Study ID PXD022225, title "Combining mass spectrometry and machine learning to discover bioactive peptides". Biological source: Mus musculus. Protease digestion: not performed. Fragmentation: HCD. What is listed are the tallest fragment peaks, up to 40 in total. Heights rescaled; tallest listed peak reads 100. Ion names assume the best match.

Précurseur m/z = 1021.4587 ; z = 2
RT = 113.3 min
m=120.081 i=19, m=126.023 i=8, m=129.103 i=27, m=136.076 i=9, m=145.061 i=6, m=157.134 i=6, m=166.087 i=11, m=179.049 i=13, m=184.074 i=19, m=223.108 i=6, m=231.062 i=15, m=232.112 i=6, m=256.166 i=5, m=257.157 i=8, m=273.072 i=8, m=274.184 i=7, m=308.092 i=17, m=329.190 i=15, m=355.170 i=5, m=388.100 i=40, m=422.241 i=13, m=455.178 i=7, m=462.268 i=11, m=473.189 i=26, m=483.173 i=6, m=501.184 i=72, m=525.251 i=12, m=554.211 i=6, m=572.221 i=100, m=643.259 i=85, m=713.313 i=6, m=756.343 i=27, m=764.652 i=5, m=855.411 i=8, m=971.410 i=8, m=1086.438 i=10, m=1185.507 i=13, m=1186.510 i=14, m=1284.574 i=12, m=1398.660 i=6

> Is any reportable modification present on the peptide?
None to report.

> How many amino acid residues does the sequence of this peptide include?
It has 20 residues.

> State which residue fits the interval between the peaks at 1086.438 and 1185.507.
The interval measures 99.069 and matches valine (V), residue mass 99.068.

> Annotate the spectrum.
m/z 166.087: y1
m/z 223.108: y2
m/z 422.241: y4
m/z 525.251: y5
m/z 713.313: y7
m/z 971.410: y10
m/z 1086.438: y11
m/z 1185.507: y12
m/z 1284.574: y13
m/z 231.062: b2
m/z 473.189: b4
m/z 455.178: b4-H2O
m/z 120.081: immonium F
m/z 1186.510: y12 13C

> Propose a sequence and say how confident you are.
{"DDELTALVVDNGSGMCKAGF": "good, 90%"}

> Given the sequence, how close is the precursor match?
The expected m/z is 1021.4639, making the error -5.1 ppm.

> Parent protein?
Beta-actin-like protein 2 (Actbl2, Q8BFZ3), residues 3 to 22.

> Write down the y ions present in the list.
y1, y2, y4, y5, y7, y10, y11, y12 and y13.

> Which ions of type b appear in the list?
b2 and b4.